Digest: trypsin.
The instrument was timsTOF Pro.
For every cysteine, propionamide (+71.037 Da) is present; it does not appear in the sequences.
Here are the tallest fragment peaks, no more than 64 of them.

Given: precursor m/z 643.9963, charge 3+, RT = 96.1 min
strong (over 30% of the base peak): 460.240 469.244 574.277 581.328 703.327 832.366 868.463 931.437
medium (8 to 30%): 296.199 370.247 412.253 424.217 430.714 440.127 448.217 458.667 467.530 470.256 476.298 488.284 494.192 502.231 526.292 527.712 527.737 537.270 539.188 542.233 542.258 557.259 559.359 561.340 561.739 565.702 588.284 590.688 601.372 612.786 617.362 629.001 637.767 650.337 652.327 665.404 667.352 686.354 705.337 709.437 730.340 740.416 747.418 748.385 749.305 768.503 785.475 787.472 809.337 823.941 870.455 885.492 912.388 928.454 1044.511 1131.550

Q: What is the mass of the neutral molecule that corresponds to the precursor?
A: M = (m/z − 1.00728) × 3 = 1928.967 Da.

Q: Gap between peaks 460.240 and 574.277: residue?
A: gap=114.037; residue=asparagine (N); residue mass=114.043

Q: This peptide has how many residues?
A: Its length is 17 residues.

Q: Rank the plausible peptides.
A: AIVDCIISIVEENPESK (prob. 99%)

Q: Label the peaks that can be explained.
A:
ion	m/z
y4	460.24
y5	574.28
y6	703.33
y7	832.37
y8	931.44
y9	1044.51
y10	1131.55
b6	686.35
y5-NH3	557.26
b8-H2O	868.46
int(IVDC)	502.23

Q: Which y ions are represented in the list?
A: y4, y5, y6, y7, y8, y9 and y10.

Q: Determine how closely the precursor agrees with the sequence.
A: Theoretical m/z = 643.9994, thus error = -4.9 ppm.

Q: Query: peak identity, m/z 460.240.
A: The peak at m/z 460.240 is y4: the last 4 residues (PESK), charge 1+.

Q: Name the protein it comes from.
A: Coatomer subunit gamma-2 (COPG2, Q9UBF2), residues 416 to 432.